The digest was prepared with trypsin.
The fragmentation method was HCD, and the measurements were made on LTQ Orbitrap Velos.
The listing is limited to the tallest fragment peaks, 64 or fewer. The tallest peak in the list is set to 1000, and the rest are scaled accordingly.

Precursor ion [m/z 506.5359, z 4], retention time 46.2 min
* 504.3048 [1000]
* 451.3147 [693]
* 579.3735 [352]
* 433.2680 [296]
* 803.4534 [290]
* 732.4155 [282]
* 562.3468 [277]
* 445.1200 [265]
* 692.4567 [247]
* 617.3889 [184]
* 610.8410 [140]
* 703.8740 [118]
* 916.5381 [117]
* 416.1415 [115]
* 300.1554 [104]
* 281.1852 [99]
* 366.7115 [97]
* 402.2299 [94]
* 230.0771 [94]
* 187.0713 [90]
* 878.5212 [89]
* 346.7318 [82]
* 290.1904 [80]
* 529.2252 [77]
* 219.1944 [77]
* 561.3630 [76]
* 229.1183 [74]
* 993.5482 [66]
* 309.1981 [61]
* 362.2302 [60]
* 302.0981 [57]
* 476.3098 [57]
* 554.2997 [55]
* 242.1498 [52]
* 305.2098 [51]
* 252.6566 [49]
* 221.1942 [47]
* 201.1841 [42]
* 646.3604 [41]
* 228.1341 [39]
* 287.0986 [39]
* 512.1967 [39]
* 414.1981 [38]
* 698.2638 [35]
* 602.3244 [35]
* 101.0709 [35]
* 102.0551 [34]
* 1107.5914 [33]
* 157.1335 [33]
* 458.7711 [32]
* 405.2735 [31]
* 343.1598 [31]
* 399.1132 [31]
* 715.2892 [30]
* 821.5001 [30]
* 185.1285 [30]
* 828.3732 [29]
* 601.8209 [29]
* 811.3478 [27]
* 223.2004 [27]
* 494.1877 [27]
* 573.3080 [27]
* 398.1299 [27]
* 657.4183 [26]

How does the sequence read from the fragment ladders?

Precursor m/z 506.5359 at 4+ works out to 2022.114 Da neutral mass.

From a start of water plus a proton (19.018), the y ions read from the C-terminal end:
y1 451.3147: +432.2969 = K(+304.21)
y2 579.3735: +128.0588 = Q
y3 692.4567: +113.0832 = L/I
y4 821.5001: +129.0434 = E
y5 878.5212: +57.0211 = G
y6 993.5482: +115.0270 = D
y7 1107.5914: +114.0432 = N
MH+ minus the last y ion: 915.53 = a gap (residues unknown)

In the b series, reading runs from the N-terminus and begins at a proton (1.007):
b1 362.2302: +361.2229 = G with the terminal +304.21
b2 433.2680: +71.0378 = A
b3 504.3048: +71.0368 = A
b4 617.3889: +113.0841 = L/I
b5 732.4155: +115.0266 = D
b6 803.4534: +71.0379 = A
b7 916.5381: +113.0847 = L/I

(itraq8)-GAAIDALNDGELQK(itraq8) is the matched peptide, and its calculated mass is 2022.121 Da. Telling L from I takes more than these masses.

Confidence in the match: 0.99
Assignments: 101.0709 -> immonium Q, 102.0551 -> immonium E, 157.1335 -> AI-CO internal, 185.1285 -> AI internal, 187.0713 -> DA internal, 228.1341 -> LN internal, 229.1183 -> ID internal, 230.0771 -> ND internal, 242.1498 -> LQ internal, 287.0986 -> NDG internal, 290.1904 -> y2^2, 300.1554 -> AID internal, 302.0981 -> DGE internal, 305.2098 -> intact tag, 343.1598 -> LND internal, 346.7318 -> y3^2, 362.2302 -> b1, 405.2735 -> a2, 414.1981 -> DALN internal, 416.1415 -> NDGE internal, 433.2680 -> b2, 451.3147 -> y1, 476.3098 -> a3, 504.3048 -> b3, 554.2997 -> y7^2, 561.3630 -> y2-H2O, 562.3468 -> y2-NH3, 579.3735 -> y2, 602.3244 -> y8-NH3^2, 610.8410 -> y8^2, 617.3889 -> b4, 646.3604 -> y9^2, 692.4567 -> y3, 703.8740 -> y10^2, 732.4155 -> b5, 803.4534 -> b6, 821.5001 -> y4, 878.5212 -> y5, 916.5381 -> b7, 993.5482 -> y6, 1107.5914 -> y7